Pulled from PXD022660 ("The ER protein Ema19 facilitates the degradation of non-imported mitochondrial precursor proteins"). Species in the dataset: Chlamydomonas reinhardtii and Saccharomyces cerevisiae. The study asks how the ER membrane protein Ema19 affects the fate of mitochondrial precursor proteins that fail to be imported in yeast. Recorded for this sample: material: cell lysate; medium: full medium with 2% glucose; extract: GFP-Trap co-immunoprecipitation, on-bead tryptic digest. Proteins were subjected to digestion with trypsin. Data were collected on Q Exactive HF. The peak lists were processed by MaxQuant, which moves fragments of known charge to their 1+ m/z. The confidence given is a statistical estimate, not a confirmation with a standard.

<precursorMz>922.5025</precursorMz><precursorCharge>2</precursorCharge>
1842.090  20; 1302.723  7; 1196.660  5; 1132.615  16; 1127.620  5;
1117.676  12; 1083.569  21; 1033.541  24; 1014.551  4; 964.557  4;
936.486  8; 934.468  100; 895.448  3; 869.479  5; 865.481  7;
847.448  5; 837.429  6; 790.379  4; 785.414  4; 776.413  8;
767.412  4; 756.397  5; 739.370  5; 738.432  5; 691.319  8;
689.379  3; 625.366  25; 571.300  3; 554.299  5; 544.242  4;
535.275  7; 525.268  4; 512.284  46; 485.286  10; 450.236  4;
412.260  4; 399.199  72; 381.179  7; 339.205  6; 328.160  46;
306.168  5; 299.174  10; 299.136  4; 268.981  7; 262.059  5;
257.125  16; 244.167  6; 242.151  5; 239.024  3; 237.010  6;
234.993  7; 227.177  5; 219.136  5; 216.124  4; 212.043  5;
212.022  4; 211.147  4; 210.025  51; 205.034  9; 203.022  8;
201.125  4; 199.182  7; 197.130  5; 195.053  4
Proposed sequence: QAVITNELVDIITGASSL (90%)
Modified residues: none
Formula: C80H138N20O29
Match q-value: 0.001
Peptide ends: one end was not made by the enzyme
Residues whose order the peaks leave open: Q1-V3, T5-E7, V9-D10, T13-A15, S17-L18
Annotated peaks: 201.125: y2-H2O; 219.136: y2; 299.174: b3; 306.168: y3; 412.260: b4; 535.275: y6; 739.370: b7-NH3; 756.397: b7; 869.479: b8; 1083.569: b10; 1196.660: b11